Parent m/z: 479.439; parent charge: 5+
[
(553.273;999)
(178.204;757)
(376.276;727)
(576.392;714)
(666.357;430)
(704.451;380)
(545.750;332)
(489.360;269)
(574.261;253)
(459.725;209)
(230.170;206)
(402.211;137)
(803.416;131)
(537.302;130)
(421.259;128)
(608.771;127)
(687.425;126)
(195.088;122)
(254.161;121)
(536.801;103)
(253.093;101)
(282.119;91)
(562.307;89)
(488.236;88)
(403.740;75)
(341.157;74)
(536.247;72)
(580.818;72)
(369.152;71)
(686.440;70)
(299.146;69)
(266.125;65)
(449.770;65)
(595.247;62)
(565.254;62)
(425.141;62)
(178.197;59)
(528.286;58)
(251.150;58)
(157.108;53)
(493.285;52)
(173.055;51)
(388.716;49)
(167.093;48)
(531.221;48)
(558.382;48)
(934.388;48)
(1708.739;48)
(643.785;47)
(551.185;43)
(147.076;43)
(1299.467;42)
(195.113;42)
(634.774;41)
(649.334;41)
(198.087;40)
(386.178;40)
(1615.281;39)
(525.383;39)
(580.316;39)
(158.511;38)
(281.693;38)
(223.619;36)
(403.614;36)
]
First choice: RPPSDIHDGDGSSSSGHQSLK(tmt) - firm
PTMs: a TMT 6/10/11-plex tag on K21 | Explained intensity: 77% | Bonds covered: 17 of 20 | Source protein: Regulator of G-protein signaling 10 (Rgs10, Q9CQE5) | Position in protein: 13-33 | Species: Mus musculus | Observed mass: 2392.159 Da | Order taken from the database: R1-P2, P3-D5
Peak identities: 167.093 = GH-28 internal | 173.055 = DG internal | 195.088 = GH internal | 195.113 = PP internal | 230.170 = cleaved tag | 251.150 = IH internal | 253.093 = HD internal | 254.161 = b2 | 266.125 = HQ internal | 282.119 = SGH internal | 369.152 = SSGH internal | 376.276 = y1 | 402.211 = b7(2+) | 421.259 = y5(2+) | 425.141 = HDGD internal | 449.770 = y6(2+) | 459.725 = b8(2+) | 488.236 = b9(2+) | 489.360 = y2 | 493.285 = y7(2+) | 528.286 = y8-17(2+) | 536.247 = b5-17 | 536.801 = y8(2+) | 537.302 = y8(2+)+i | 545.750 = b10(2+) | 553.273 = b5 | 558.382 = y3-18 | 565.254 = b11-18(2+) | 574.261 = b11(2+) | 576.392 = y3 | 580.316 = y9(2+) | 608.771 = b12-18(2+) | 649.334 = b6-17 | 666.357 = b6 | 686.440 = y4-18 | 687.425 = y4-17 | 704.451 = y4 | 803.416 = b7

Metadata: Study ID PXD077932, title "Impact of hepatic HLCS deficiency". This one is from Mus musculus. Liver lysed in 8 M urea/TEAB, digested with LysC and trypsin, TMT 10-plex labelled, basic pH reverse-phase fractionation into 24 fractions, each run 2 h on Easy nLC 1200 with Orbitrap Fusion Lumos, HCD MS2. Sample details: run type: fraction series; material: liver; genotype: Hlcs floxed; time: 24 h fasted; tmt mix: eGFP-injected control and iCre-injected Hlcs liver knockout; fraction: 5. Peptides were produced with trypsin as the protease. Fragmentation: HCD; instrument: Orbitrap Fusion Lumos.